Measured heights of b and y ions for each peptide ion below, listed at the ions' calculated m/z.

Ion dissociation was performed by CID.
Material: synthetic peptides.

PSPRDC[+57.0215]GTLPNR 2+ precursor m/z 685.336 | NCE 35
282.145 1 b3
289.162 2 y2
329.188 2 y6^2+
357.155 1 b6^2+
386.215 25 y3
436.190 1 b8^2+
438.246 11 b4
499.299 16 y4
541.258 4 b10^2+
544.767 3 y9^2+
553.273 75 b5
593.293 47 y10^2+
598.280 5 b11^2+
600.346 13 y5
636.809 20 y11^2+
657.368 19 y6
713.304 5 b6
817.398 100 y7
871.373 8 b8
932.425 32 y8
984.457 49 b9
1081.510 2 b10
1088.527 1 y9
1185.579 1 y10
1195.552 38 b11
1272.611 1 y11

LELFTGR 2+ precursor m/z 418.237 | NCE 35
175.119 1 y1
232.140 2 y2
243.134 56 b2
297.174 2 y5^2+
333.188 15 y3
356.218 12 b3
361.695 1 y6^2+
480.257 28 y4
503.286 6 b4
593.341 100 y5
604.334 1 b5
661.356 1 b6
722.383 5 y6

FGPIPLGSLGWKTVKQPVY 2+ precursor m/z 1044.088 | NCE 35
302.150 1 b3
378.202 19 y3
415.234 9 b4
506.261 8 y4
512.287 3 b5
603.338 3 y10^2+
625.371 7 b6
627.356 2 b12^2+
634.356 23 y5
682.392 4 b7
703.396 3 y12^2+
727.414 3 b14^2+
733.424 7 y6
769.424 5 b8
788.448 6 y14^2+
791.461 8 b15^2+
834.472 21 y7
836.975 100 y15^2+
855.490 71 b16^2+
882.508 14 b9
893.517 13 y16^2+
904.017 10 b17^2+
939.530 16 b10
942.043 23 y17^2+
953.551 63 b18^2+
962.567 26 y8
970.554 12 y18^2+
1125.609 14 b11
1148.646 10 y9
1205.668 26 y10
1253.704 14 b12
1318.752 14 y11
1354.752 7 b13
1405.784 9 y12
1453.820 32 b14
1462.805 15 y13
1575.889 4 y14
1581.915 35 b15
1672.942 72 y15
1709.974 37 b16
1786.026 1 y16